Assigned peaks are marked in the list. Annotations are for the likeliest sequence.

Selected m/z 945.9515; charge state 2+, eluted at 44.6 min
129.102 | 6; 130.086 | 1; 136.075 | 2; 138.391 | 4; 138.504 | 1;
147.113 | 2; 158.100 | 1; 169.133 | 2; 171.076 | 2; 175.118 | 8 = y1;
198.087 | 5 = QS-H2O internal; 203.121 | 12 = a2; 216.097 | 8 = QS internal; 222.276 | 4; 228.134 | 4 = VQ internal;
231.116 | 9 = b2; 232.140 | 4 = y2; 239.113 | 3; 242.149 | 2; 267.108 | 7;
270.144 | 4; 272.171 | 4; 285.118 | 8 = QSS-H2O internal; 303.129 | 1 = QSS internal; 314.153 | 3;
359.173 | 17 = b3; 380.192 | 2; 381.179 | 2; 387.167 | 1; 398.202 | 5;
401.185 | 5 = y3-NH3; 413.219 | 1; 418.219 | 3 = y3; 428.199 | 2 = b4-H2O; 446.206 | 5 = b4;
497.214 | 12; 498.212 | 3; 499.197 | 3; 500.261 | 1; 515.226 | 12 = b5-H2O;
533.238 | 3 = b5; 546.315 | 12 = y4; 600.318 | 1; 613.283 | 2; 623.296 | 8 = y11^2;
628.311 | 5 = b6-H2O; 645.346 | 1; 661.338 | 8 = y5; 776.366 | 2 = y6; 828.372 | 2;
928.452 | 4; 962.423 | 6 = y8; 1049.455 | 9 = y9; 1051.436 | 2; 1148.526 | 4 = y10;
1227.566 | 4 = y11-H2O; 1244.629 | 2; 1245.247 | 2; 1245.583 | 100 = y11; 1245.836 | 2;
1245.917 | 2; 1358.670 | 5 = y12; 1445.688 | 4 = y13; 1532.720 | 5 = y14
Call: MVQSSIPVSGEDDKWGR, 0.99
PTMs: none; Formula: C80H127N23O28S; Precursor mass error: -3.0 ppm; Backbone bonds with an ion: 14 of 16; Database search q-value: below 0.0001; Protein: Girdin (Ccdc88a, Q5SNZ0); Organism: Mus musculus; Precursor neutral mass: 1889.888 Da; Order not fixed by the main ion series: M1-V2, G10-E11

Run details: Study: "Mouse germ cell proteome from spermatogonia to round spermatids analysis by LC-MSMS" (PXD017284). Species of origin: Mus musculus. Experimental condition: material: male germ cells; time: round spermatids; fraction: fraction 1. The digest was prepared with trypsin. Acquired on Q Exactive HF with HCD.